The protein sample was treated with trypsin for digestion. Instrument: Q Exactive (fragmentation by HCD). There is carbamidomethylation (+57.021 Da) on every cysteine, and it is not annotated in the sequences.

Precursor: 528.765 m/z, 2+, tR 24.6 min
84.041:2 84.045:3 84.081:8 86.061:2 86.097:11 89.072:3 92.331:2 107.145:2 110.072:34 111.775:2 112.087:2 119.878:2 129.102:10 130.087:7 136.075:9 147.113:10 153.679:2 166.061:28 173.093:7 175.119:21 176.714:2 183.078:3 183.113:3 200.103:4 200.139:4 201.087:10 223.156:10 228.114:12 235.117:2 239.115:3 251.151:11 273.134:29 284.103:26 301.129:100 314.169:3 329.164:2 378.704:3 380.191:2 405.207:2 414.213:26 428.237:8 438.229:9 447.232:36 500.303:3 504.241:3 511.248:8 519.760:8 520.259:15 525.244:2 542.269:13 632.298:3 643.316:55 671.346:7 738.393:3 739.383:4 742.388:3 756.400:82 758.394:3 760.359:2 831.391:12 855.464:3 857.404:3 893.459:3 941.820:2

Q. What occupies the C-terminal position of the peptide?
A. Arginine, R.

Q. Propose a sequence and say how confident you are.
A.
* YHLTHTER: 0.99

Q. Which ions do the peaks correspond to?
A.
301.129  b2
756.400  y6
643.316  y5
447.232  y7++
110.072  imm. H
273.134  a2
414.213  b3
175.119  y1
542.269  y4
251.151  int HL
86.097  imm. L/I
223.156  int HL-CO
136.075  imm. Y
438.229  y7-H2O++
519.760  p-H2O++
84.045  imm. E-H2O
378.704  y6++
738.393  y6-H2O
239.115  int TH
893.459  y7
405.207  y3
525.244  y4-NH3
112.087  imm. R-NH3